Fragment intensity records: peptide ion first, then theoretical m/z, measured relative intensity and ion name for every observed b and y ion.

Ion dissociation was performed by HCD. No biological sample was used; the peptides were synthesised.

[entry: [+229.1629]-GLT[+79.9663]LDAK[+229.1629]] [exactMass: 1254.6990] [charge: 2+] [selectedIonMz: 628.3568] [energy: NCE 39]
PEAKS
287.192 ... 36 "b1"
376.276 ... 35 "y1"
400.276 ... 30 "b2"
447.313 ... 100 "y2"
562.340 ... 25 "y3"
581.290 ... 1 "b3"
675.424 ... 27 "y4"
809.401 ... 3 "b5"

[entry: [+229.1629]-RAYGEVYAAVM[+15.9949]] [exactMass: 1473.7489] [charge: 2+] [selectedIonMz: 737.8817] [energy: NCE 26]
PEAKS
166.053 ... 22 "y1"
265.122 ... 18 "y2"
336.159 ... 5 "y3"
403.722 ... 2 "b5^2+"
407.196 ... 3 "y4"
453.256 ... 1 "b6^2+"
534.787 ... 9 "b7^2+"
570.306 ... 34 "b8^2+"
605.825 ... 100 "b9^2+"
655.359 ... 71 "b10^2+"
806.436 ... 5 "b5"
905.504 ... 7 "b6"
1068.568 ... 11 "b7"
1139.605 ... 18 "b8"
1210.642 ... 36 "b9"
1309.710 ... 18 "b10"

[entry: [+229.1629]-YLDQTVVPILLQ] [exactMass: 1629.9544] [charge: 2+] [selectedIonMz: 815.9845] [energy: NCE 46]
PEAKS
147.076 ... 37 "y1"
260.160 ... 12 "y2"
393.234 ... 33 "b1"
506.318 ... 25 "b2"
621.345 ... 100 "b3"
749.403 ... 65 "b4"
850.451 ... 91 "b5"
949.519 ... 38 "b6"
1048.588 ... 17 "b7"

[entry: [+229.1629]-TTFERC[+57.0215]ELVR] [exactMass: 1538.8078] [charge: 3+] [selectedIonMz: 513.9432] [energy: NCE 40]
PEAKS
175.119 ... 100 "y1"
274.187 ... 14 "y2"
331.218 ... 19 "b1"
338.676 ... 3 "y5^2+"
387.271 ... 30 "y3"
416.727 ... 20 "y6^2+"
432.266 ... 56 "b2"
432.742 ... 13 "b5^2+"
481.248 ... 3 "y7^2+"
512.758 ... 12 "b6^2+"
516.314 ... 23 "y4"
554.782 ... 6 "y8^2+"
577.279 ... 84 "b7^2+"
579.334 ... 31 "b3"
605.306 ... 9 "y9^2+"
633.821 ... 29 "b8^2+"
676.345 ... 44 "y5"
683.355 ... 15 "b9^2+"
708.377 ... 22 "b4"
1108.557 ... 4 "y8"
1153.551 ... 3 "b7"
1209.604 ... 3 "y9"

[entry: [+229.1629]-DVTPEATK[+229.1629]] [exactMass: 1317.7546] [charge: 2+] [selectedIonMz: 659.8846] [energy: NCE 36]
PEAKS
345.197 ... 78 "b1"
376.276 ... 27 "y1"
444.266 ... 38 "b2"
477.323 ... 7 "y2"
545.313 ... 67 "b3"
548.361 ... 27 "y3"
771.409 ... 9 "b5"
774.456 ... 100 "y5"
842.446 ... 10 "b6"
875.504 ... 22 "y6"
974.572 ... 12 "y7"

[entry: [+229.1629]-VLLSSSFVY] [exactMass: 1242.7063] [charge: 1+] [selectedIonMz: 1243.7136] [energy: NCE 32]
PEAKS
281.150 ... 1 "y2"
329.239 ... 69 "b1"
442.323 ... 100 "b2"
555.407 ... 88 "b3"
642.439 ... 64 "b4"
729.471 ... 46 "b5"
802.398 ... 2 "y7"
816.503 ... 77 "b6"
915.482 ... 3 "y8"
963.571 ... 82 "b7"
1062.640 ... 68 "b8"

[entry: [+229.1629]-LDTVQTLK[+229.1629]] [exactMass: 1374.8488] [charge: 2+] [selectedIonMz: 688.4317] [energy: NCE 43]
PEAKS
343.254 ... 36 "b1"
376.276 ... 69 "y1"
458.281 ... 100 "b2"
489.360 ... 23 "y2"
559.329 ... 49 "b3"
590.407 ... 20 "y3"
658.397 ... 22 "b4"
718.466 ... 12 "y4"
786.456 ... 22 "b5"
817.534 ... 4 "y5"
887.504 ... 7 "b6"
918.582 ... 6 "y6"
1000.588 ... 2 "b7"
1033.609 ... 4 "y7"

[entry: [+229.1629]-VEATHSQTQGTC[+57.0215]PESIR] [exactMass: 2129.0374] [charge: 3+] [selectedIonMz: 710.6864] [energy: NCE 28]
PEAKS
175.119 ... 18 "y1"
375.235 ... 24 "y3"
384.216 ... 67 "b5^2+"
427.732 ... 61 "b6^2+"
491.761 ... 86 "b7^2+"
542.285 ... 89 "b8^2+"
574.772 ... 16 "y10^2+"
601.330 ... 60 "y5"
606.315 ... 80 "b9^2+"
630.366 ... 54 "b4"
634.825 ... 42 "b10^2+"
685.349 ... 21 "b11^2+"
761.361 ... 22 "y6"
765.364 ... 30 "b12^2+"
767.425 ... 36 "b5"
862.409 ... 27 "y7"
919.430 ... 100 "y8"
1047.489 ... 49 "y9"
1148.536 ... 70 "y10"
1276.595 ... 21 "y11"
1363.627 ... 19 "y12"

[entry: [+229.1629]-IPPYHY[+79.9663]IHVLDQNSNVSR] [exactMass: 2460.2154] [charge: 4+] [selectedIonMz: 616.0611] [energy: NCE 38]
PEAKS
175.119 ... 21 "y1"
262.151 ... 24 "y2"
343.254 ... 100 "b1"
361.219 ... 17 "y3"
419.245 ... 21 "b5^2+"
444.223 ... 55 "b8^3+"
475.262 ... 31 "y4"
477.246 ... 5 "b9^3+"
540.759 ... 60 "b6^2+"
553.283 ... 32 "b11^3+"
562.294 ... 42 "y5"
595.969 ... 9 "b12^3+"
597.302 ... 38 "b7^2+"
665.831 ... 100 "b8^2+"
676.337 ... 36 "y6"
700.423 ... 29 "b4"
715.365 ... 12 "b9^2+"
804.396 ... 24 "y7"
881.407 ... 9 "y14^2+"
919.423 ... 31 "y8"
1032.507 ... 16 "y9"